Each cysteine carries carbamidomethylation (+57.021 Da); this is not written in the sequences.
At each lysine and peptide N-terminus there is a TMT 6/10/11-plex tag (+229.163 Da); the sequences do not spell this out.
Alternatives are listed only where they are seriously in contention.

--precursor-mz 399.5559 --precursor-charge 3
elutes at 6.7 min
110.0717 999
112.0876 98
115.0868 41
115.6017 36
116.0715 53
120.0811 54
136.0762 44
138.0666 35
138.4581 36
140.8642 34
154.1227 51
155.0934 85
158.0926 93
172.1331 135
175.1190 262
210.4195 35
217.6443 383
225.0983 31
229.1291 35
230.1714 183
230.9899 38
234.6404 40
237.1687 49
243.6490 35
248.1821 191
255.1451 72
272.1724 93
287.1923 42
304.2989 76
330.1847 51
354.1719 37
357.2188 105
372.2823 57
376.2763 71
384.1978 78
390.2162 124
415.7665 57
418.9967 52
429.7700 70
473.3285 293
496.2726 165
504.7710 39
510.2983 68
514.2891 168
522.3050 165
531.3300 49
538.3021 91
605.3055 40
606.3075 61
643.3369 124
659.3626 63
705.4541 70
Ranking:
#1 GNHHALYR, 0.90
Calculated monoisotopic mass: 1195.6413 Da
Precursor error: +3.8 ppm
Intensity explained: 38%
Bond coverage: 4 of 7
Measured neutral mass: 1195.646 Da
Residues the ladder does not order: N2-H3, A5-Y7
Identified fragments: 110.0717 immonium H, 175.1190 y1, 230.1714 intact tag, 522.3050 y4, 112.0876 immonium R-NH3, 158.0926 y1-NH3, 510.2983 a3, 659.3626 y5, 330.1847 y5++, 136.0762 immonium Y, 287.1923 b1

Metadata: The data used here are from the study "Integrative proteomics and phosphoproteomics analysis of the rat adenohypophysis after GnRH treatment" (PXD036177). The sample comes from Rattus norvegicus. Experimental condition: material: adenohypophysis; multiplexed conditions: negative control and GnRH (gonadorelin) treated. The peptides come from proteins digested with trypsin. MS instrument: Q Exactive HF | fragmentation: HCD.